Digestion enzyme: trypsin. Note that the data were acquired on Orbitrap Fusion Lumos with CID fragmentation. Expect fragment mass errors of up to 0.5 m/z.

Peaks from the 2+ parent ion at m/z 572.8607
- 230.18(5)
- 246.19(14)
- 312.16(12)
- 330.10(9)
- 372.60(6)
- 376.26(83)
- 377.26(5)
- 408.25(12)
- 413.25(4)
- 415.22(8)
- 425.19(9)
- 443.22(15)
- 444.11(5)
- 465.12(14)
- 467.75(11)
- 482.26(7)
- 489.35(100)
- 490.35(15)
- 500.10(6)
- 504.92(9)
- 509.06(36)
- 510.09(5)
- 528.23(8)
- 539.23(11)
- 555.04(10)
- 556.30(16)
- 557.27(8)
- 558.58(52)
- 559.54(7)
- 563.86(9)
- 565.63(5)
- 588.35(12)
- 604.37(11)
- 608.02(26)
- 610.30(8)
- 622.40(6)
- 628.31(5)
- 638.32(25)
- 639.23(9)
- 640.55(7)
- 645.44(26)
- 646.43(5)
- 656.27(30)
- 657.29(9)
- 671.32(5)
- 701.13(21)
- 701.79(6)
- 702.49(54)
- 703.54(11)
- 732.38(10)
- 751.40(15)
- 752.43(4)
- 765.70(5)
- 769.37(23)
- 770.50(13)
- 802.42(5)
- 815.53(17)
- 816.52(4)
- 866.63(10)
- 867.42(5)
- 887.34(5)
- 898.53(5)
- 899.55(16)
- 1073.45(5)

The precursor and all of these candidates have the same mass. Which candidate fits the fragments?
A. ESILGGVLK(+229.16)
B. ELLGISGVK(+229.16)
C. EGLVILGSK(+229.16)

ESILGGVLK(+229.16) (A). How many b and y ions match? 14 for A, 4 for B and 2 for C.

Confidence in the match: confident, 99%
Peak identities: b3-H2O 312.16 | b3 330.10 | y1 376.26 | y1 M+1 377.26 | y6 2+ 408.25 | a4 415.22 | b4-H2O 425.19 | b4 443.22 | b4 M+1 444.11 | b5-H2O 482.26 | y2 489.35 | y2 M+1 490.35 | b5 500.10 | b6-H2O 539.23 | prec-H2O 2+ 563.86 | y3 588.35 | b7-H2O 638.32 | b7-H2O M+1 639.23 | y4 645.44 | y4 M+1 646.43 | b7 656.27 | b7 M+1 657.29 | y5 702.49 | y5 M+1 703.54 | b8-H2O 751.40 | b8 769.37 | b8 M+1 770.50 | y6 815.53 | y6 M+1 816.52